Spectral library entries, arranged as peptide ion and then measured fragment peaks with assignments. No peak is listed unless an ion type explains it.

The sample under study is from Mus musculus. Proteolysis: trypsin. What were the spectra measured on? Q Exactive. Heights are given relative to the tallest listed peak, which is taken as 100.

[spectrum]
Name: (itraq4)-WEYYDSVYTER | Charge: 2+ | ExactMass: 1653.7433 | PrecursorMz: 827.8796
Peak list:
136.08; 57 "Imm-Y"
145.11; 82 "whole tag"
158.09; 16 "y1-NH3"
175.12; 92 "y1"
231.10; 9 "internal TE"
247.11; 7 "internal YT-H2O"
265.12; 10 "internal YT"
287.14; 9 "y2-NH3"
293.11; 12 "internal EY"
303.19; 8 "a1"
331.19; 31 "b1"
366.13; 7 "internal YDS"
388.18; 14 "y3-NH3"
405.21; 12 "y3"
432.24; 10 "a2"
460.23; 36 "b2"
465.20; 7 "internal YDSV"
551.25; 15 "y4-NH3"
568.28; 15 "y4"
595.30; 15 "a3"
623.29; 24 "b3"
754.37; 100 "y6"
786.36; 7 "b4"
869.40; 13 "y7"
901.38; 21 "b5"
970.40; 9 "b6-H2O"
988.42; 10 "b6"
1032.46; 26 "y8"
1195.53; 37 "y9"
1306.56; 9 "y10-H2O"
1324.57; 35 "y10"
How sure: 99%

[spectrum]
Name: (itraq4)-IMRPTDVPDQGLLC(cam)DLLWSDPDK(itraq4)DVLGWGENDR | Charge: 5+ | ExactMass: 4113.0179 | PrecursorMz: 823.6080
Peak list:
133.04; 7 "Imm-C(cam)"
145.11; 8 "whole tag"
159.09; 52 "Imm-W"
169.13; 7 "internal VP-CO"
175.12; 26 "y1"
197.13; 6 "internal VP"
276.07; 22 "internal C(cam)D"
388.23; 7 "internal DK(itraq4)"
389.15; 25 "internal LC(cam)D"
398.17; 6 "internal PDQG"
404.19; 9 "y3"
429.73; 16 "b6++"
479.27; 17 "b7++"
585.31; 30 "b9++"
590.25; 24 "y5"
600.31; 28 "internal DPDK(itraq4)"
649.34; 20 "b10++"
669.34; 6 "b11-NH3++"
677.85; 100 "b11++"
699.38; 10 "internal PDK(itraq4)DV"
716.87; 33 "y11++"
734.39; 29 "b12++"
776.33; 9 "y6"
790.93; 9 "b13++"
812.46; 7 "internal PDK(itraq4)DVL"
833.35; 35 "y7"
858.46; 44 "b6"
923.94; 7 "y15++"
928.46; 26 "b15++"
946.44; 20 "y8"
957.53; 36 "b7"
1016.98; 12 "y16++"
1045.51; 16 "y9"
1160.53; 6 "y10"
1169.61; 15 "b9"
1354.69; 11 "b11"
How sure: 99%

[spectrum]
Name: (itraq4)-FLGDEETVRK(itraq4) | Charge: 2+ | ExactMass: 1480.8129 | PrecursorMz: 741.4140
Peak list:
145.11; 100 "whole tag"
245.08; 15 "internal DE"
264.18; 31 "a1"
291.21; 62 "y1"
292.18; 67 "b1"
405.26; 9 "b2"
430.29; 15 "y2-NH3"
447.32; 10 "y2"
453.26; 12 "y6++"
462.28; 8 "b3"
529.36; 8 "y3-NH3"
546.39; 9 "y3"
577.31; 46 "b4"
630.41; 11 "y4-NH3"
647.43; 26 "y4"
706.35; 11 "b5"
732.41; 6 "precursor-H2O++"
732.90; 16 "precursor-NH3++"
759.45; 7 "y5-NH3"
776.48; 23 "y5"
835.40; 11 "b6"
887.51; 10 "y6-H2O"
888.49; 14 "y6-NH3"
905.52; 86 "y6"
1003.52; 8 "y7-NH3"
1020.54; 19 "y7"
1060.54; 11 "y8-NH3"
1077.56; 86 "y8"
1190.65; 87 "y9"
How sure: 99%